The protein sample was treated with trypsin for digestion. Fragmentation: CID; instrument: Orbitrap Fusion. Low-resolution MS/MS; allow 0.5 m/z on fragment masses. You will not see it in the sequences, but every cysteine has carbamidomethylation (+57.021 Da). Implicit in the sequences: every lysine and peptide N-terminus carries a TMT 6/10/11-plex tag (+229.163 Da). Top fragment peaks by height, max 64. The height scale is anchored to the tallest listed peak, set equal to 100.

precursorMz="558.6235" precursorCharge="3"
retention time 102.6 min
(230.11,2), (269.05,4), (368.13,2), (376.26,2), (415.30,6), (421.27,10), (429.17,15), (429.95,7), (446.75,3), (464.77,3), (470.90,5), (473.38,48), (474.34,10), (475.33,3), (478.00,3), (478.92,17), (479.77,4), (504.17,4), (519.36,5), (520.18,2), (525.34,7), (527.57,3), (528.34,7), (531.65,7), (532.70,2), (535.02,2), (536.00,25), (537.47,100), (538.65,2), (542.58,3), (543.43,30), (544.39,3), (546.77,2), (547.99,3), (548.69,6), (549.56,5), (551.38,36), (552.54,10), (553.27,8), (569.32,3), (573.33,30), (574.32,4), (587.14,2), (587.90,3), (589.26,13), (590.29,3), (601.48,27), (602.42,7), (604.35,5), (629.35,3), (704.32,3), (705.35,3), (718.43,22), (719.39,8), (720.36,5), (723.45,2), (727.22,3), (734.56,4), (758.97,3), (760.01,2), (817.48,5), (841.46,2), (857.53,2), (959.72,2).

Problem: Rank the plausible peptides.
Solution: M(ox)PDMHVNMPK
Est. probability: 85%
Alternatives: MPDM(ox)HVNMPK (10%)
Positional isomers that this scan does not fully resolve.

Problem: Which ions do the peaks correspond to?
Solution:
mz,ion
376.26,y1
429.17,b5^2
473.38,y2
478.92,b6^2
536.00,b7^2
543.43,y7^2
589.26,b3
590.29,b3 isotope
601.48,b8^2
604.35,y3
718.43,y4
719.39,y4 isotope
817.48,y5
857.53,b5

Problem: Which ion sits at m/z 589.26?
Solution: Ion: b3. m/z: 589.26. Corresponds to the first 3 residues (MPD), charge 1+.

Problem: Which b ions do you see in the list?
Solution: b3, b5, b6, b7 and b8.